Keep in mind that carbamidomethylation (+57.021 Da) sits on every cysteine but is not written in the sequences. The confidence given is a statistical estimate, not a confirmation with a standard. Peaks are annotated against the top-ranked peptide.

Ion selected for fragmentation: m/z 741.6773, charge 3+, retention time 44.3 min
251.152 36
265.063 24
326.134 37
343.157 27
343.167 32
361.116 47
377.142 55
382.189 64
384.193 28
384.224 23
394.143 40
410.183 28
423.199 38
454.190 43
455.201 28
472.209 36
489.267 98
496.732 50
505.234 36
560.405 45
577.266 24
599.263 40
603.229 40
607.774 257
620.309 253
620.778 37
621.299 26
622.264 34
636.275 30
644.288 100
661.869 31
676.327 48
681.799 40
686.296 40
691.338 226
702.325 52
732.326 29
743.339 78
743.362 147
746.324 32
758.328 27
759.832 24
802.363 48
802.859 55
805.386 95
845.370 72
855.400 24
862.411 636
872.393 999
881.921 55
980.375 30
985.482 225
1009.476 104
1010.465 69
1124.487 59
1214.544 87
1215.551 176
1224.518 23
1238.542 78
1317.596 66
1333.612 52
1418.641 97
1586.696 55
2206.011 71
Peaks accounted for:
y4: 489.267
y5 +M: 620.309
y6 +A: 691.338
y7 +N: 805.386
y8 +G: 862.411
y9 +F: 1009.476
y9 2+: 505.234
y10 +D: 1124.487
y11 +N: 1238.542
y12 2+ +I: 676.327
b2 +IH: 251.152
b3 +M: 382.189
b5 +FD: 644.288
b6 +V: 743.362
b7 +E: 872.393
b8 +I: 985.482
b10 +ND: 1214.544
b10 2+: 607.774
b12 +FG: 1418.641
b14 2+ +NA: 802.363
y8-NH3: 845.370
y8-NH3 2+: 423.199
y9-NH3 2+: 496.732
y12-H2O: 1333.612
y13-NH3 2+: 732.326
b10-NH3 2+: 599.263
b13-NH3 2+: 758.328
b14-NH3: 1586.696
internal-MND: 361.116
internal-MFD: 394.143
b14 2+ 13C: 802.859
Assignment: IHMFDVEINDFGNAMNDLK
Est. probability: 99%
Chemical formula: C97H147N25O31S2
Theoretical neutral mass: 2222.0136 Da
Precursor error: -1.6 ppm
Explained intensity: 75%
Bonds covered: 13 of 18
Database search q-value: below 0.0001

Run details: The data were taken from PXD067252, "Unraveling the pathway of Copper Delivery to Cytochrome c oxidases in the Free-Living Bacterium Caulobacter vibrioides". The sample was taken from Caulobacter vibrioides NA1000. The sample: strain: NA1000; material: whole cells. The digest was prepared with trypsin. Data acquired on timsTOF Pro.